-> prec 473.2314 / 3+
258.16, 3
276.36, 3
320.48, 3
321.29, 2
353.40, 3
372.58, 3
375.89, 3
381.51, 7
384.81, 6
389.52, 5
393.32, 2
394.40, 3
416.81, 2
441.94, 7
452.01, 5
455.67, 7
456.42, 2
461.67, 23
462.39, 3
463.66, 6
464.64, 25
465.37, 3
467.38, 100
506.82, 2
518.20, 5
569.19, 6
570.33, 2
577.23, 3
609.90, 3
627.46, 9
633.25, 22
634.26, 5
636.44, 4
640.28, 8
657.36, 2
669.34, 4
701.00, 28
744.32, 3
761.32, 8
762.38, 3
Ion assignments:
| m/z | ion |
|---|---|
| 518.20 | y4 |
| 633.25 | y5 +D |
| 761.32 | y6 +Q |
| 416.81 | y7^2 +A |
| 609.90 | y10^2 +KEE |
| 657.36 | b6 |
| 569.19 | b5-17 |
| 627.46 | b11-18^2 |
| 467.38 | prec-18^3 |
| 570.33 | b5-17 13C |
| 634.26 | y5 13C |
| 762.38 | y6 13C |
Likeliest peptide: QAKEEAQDEIEK
Estimated confidence: confident
Modifications: none; Calculated mass: 1416.6733 Da; Cleavages seen: 5 of 11; Protein: V-type proton ATPase subunit G (BEMITA_LOCUS2598, A0A9P0A0C9); Residues: 35-46; Order not shown by the fragments: Q1-A2, K3-E5, E9-K12

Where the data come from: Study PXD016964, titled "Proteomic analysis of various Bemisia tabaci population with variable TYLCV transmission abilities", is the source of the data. Biological source: Bemisia tabaci. Sample details: material: whole adult insects; medium: cotton seedlings. Digested with trypsin. MS instrument: LTQ Orbitrap Velos. The fragment scans are low resolution (about ±0.5 m/z).